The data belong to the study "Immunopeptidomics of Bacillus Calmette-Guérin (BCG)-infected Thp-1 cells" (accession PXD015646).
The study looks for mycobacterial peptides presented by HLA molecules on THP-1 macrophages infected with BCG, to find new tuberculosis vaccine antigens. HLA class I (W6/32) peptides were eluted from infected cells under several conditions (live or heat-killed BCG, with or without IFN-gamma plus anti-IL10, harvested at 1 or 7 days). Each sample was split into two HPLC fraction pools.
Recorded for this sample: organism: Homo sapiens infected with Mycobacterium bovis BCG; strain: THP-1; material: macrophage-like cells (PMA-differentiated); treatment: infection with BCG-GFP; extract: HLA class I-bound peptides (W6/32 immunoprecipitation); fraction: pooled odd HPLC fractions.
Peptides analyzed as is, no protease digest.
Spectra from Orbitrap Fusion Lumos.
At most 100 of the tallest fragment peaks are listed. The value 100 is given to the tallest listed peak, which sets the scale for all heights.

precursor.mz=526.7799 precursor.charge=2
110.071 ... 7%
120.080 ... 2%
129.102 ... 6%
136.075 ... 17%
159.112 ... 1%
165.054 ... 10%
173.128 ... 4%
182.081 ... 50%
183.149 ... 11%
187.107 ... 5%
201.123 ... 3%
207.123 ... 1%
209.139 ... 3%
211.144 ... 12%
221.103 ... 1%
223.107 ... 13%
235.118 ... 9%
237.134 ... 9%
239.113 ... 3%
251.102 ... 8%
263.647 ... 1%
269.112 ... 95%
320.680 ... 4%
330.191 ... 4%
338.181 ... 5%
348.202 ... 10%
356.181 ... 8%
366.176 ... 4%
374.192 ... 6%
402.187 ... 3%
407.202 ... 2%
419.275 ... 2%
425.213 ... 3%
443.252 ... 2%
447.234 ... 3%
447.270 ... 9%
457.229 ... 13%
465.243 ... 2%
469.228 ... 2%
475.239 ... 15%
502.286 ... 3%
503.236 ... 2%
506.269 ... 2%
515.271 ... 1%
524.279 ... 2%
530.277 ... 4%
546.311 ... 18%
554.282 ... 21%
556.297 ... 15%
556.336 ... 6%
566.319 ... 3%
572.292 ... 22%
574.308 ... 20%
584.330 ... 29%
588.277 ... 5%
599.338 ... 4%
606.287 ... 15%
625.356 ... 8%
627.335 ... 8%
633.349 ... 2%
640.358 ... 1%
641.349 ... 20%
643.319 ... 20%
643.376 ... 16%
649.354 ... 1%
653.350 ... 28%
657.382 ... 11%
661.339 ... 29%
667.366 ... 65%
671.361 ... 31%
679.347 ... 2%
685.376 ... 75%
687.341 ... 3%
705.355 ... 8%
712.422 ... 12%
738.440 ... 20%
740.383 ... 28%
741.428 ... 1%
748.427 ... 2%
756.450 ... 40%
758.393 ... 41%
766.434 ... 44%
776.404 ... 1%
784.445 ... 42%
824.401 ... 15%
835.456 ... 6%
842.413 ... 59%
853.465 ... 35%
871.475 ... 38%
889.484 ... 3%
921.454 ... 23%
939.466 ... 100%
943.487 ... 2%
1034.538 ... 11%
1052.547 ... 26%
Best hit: LPHVHTVSY (prob. 99%)
Formula: C49H73N13O13
Error: +0.2 ppm
Matched intensity: 70%
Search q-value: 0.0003
Source protein: Tripeptidyl-peptidase 1 (TPP1, O14773)
Order not shown by the fragments: none
Identified fragments: {"110.071": "Imm-H", "136.075": "Imm-Y", "159.112": "int(VS-CO)", "173.128": "int(TV-CO)", "182.081": "y1", "183.149": "a2", "187.107": "int(VS)", "201.123": "int(TV)", "207.123": "int(PH-CO)", "209.139": "int(HV-CO)", "211.144": "b2", "221.103": "int(HT-H2O)", "235.118": "int(PH)", "237.134": "int(HV)", "239.113": "int(HT)", "251.102": "y2-H2O", "269.112": "y2", "330.191": "b3-H2O", "338.181": "int(VHT)", "348.202": "b3", "374.192": "int(HVH)", "419.275": "a4", "425.213": "int(HTVS)", "447.270": "b4", "469.228": "y4", "475.239": "int(HVHT)", "556.336": "a5", "566.319": "b5-H2O", "572.292": "int(PHVHT)", "584.330": "b5", "588.277": "y5-H2O", "606.287": "y5", "657.382": "a6", "667.366": "b6-H2O", "671.361": "int(PHVHTV)", "685.376": "b6", "687.341": "y6-H2O", "705.355": "y6", "756.450": "a7", "766.434": "b7-H2O", "784.445": "b7", "824.401": "y7-H2O", "842.413": "y7", "853.465": "b8-H2O", "871.475": "b8", "921.454": "y8-H2O", "939.466": "y8", "1052.547": "p"}